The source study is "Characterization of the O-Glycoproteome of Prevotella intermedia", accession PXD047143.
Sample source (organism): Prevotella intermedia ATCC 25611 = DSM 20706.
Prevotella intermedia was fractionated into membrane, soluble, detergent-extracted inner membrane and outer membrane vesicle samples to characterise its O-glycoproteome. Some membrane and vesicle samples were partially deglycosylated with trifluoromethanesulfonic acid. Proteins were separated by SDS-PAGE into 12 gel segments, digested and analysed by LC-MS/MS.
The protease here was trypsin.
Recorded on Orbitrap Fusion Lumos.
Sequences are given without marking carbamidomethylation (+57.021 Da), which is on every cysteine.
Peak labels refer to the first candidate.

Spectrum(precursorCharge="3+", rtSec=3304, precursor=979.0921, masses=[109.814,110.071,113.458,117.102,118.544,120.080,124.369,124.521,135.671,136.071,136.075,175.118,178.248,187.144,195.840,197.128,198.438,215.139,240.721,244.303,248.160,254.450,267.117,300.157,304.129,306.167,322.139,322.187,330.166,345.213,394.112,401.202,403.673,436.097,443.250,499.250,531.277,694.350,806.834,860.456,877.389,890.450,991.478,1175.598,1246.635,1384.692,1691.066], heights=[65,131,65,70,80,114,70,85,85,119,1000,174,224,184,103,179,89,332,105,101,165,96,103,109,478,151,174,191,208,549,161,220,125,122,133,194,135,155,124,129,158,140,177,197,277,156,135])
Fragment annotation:
m/z 110.071: imm(H)
m/z 136.075: imm(Y)
m/z 248.160: y2
m/z 300.157: internal DAL
m/z 304.129: b3-H2O
m/z 322.139: b3
m/z 322.187: internal ALH
m/z 345.213: y3
m/z 394.112: internal MDM(+15.99)
m/z 531.277: y5
m/z 890.450: y17 2+
m/z 991.478: y9
m/z 1175.598: y11
m/z 1246.635: y12
Candidate peptides:
#1 GTYMDM(+15.99)MYM(+15.99)PDALHAAISLMEADPTK, 0.25
#2 GTYMDMM(+15.99)YM(+15.99)PDALHAAISLMEADPTK, 0.20
#3 GTYMDM(+15.99)M(+15.99)YMPDALHAAISLMEADPTK, 0.20
#4 GTYM(+15.99)DM(+15.99)MYMPDALHAAISLMEADPTK, 0.05
Same sequence; the site is what is uncertain.
Measured neutral mass: 2934.254 Da